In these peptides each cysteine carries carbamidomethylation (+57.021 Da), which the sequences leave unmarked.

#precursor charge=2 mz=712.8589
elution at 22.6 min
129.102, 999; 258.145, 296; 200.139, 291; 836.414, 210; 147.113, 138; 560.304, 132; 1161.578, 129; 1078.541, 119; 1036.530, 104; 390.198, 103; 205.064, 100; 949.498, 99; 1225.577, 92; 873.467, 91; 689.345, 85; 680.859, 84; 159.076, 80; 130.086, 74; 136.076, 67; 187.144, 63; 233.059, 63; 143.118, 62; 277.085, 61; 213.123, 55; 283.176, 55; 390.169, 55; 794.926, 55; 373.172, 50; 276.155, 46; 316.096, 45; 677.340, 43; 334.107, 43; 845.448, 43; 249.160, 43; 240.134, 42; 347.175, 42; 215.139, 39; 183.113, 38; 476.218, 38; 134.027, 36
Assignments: 147.113: y1 +K | 276.155: y2 +E | 390.198: y3 +N | 560.304: y5 +GL | 689.345: y6 +E | 836.414: y7 +F | 949.498: y8 +I | 1078.541: y9 +E | 1225.577: y10 +M(ox) | 677.340: y11++ +K | 200.139: b2 +AK | 347.175: b3 +M(ox) | 476.218: b4 +E | 129.102: y1-H2O | 130.086: y1-NH3 | 258.145: y2-H2O | 373.172: y3-NH3 | 1161.578: y10-CH4SO | 183.113: b2-NH3 | 283.176: b3-CH4SO | 680.859: parent-CH4SO++ | 277.085: int M(ox)E | 390.169: int M(ox)EI
Assignment: AKM(ox)EIFEGLNEK - high, 99%
Formula: C62H101N15O21S
Monoisotopic mass: 1423.7017 Da
Precursor error: +1.1 ppm
Bonds covered: 10 of 11
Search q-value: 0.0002
Protein: UDP-N-acetylmuramoyl-tripeptide--D-alanyl-D-alanine ligase (murF, A3DE30)
Observed mass: 1423.703 Da
Order not fixed by the main ion series: G8-L9

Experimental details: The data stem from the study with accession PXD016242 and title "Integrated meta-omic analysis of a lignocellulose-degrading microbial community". Experimental condition: organism: SEM1b microbial consortium (Ruminiclostridium thermocellum, Coprothermobacter proteolyticus, Methanothermobacter thermautotrophicus and others); material: cells from culture; medium: spruce cellulose medium; time: 23 h. For digestion, trypsin was used. Peptides were fragmented with HCD and the spectra were recorded on Q Exactive.